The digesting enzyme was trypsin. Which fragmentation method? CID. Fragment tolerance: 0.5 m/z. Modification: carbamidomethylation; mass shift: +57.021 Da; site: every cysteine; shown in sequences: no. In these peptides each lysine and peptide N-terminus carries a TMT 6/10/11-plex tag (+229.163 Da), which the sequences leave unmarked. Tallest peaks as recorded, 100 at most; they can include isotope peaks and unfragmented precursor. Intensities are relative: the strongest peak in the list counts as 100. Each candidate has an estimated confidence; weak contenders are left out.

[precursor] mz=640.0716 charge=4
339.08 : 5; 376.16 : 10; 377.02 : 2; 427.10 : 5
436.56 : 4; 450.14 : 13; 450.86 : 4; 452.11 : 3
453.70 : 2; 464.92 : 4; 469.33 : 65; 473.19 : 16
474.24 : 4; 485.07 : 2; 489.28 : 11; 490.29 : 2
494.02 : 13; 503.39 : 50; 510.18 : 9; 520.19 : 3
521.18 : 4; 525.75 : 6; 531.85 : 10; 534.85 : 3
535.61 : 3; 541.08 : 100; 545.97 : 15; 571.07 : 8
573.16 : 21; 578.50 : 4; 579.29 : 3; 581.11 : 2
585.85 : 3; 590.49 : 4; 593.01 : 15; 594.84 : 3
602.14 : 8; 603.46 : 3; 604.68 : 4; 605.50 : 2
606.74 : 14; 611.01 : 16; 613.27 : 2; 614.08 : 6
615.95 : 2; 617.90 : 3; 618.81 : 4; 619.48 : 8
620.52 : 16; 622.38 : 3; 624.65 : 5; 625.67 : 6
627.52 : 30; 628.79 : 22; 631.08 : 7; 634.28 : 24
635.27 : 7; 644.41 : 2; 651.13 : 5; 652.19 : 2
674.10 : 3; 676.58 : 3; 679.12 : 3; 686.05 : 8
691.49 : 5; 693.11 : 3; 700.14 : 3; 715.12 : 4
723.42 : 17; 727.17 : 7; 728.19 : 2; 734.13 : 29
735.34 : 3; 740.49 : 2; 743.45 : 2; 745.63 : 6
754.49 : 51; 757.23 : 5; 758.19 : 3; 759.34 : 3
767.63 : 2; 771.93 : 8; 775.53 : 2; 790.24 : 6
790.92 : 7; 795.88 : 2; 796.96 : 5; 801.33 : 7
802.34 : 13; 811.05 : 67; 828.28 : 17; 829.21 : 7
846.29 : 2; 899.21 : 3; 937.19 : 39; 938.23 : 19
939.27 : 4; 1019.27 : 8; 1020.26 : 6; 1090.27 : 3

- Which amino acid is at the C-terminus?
  H, that is, histidine.

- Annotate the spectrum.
  937.19 -> y_8 | 469.33 -> y_8++ | 473.19 -> y_12+++ | 628.79 -> b_10++ | 754.49 -> b_12++ +NH | 503.39 -> b_12+++ | 811.05 -> b_13++ +L | 541.08 -> b_13+++ | 611.01 -> b_15+++ +PL | 828.28 -> y_14++ or b_6-H2O | 938.23 -> y_8 M+1

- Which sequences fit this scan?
  SVPFADGHTDNHLPLLENNTH
Assignment confidence: firm, 99%

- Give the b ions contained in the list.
  b10, b12, b13 and b15.

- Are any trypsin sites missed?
  Zero.

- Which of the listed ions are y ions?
  y8 and y12.